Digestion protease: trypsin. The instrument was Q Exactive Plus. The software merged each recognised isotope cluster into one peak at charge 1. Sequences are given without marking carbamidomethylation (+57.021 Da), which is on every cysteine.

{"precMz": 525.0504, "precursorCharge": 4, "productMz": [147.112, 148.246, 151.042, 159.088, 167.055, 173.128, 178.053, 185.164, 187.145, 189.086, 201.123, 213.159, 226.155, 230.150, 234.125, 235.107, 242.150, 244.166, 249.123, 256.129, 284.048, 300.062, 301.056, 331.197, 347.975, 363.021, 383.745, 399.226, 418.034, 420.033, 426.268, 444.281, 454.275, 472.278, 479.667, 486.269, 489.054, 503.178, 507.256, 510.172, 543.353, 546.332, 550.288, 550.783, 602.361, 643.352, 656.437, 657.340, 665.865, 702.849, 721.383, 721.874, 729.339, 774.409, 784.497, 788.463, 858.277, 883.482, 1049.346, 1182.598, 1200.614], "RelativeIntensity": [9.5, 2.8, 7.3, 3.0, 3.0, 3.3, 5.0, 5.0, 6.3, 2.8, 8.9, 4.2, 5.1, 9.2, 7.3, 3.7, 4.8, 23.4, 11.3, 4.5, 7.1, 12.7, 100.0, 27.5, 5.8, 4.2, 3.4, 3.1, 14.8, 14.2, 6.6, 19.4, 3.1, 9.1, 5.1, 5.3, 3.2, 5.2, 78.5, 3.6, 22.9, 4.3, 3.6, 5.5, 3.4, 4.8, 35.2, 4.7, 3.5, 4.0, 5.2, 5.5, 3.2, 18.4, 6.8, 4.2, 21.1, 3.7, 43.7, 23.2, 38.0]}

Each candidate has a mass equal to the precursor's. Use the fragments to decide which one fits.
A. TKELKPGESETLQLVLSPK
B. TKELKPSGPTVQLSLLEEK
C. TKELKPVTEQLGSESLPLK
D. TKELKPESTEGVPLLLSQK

A, namely TKELKPGESETLQLVLSPK.

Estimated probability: 99%
Labelled peaks:
147.112: y1
226.155: y2-H2O
230.150: b2
244.166: y2
331.197: y3
383.745: y7-H2O²⁺
426.268: y4-H2O
444.281: y4
454.275: b4-H2O
472.278: b4
543.353: y5
550.288: b10²⁺
656.437: y6
657.340: b12²⁺
721.383: b13²⁺
784.497: y7
883.482: b8
1182.598: b11-H2O
1200.614: b11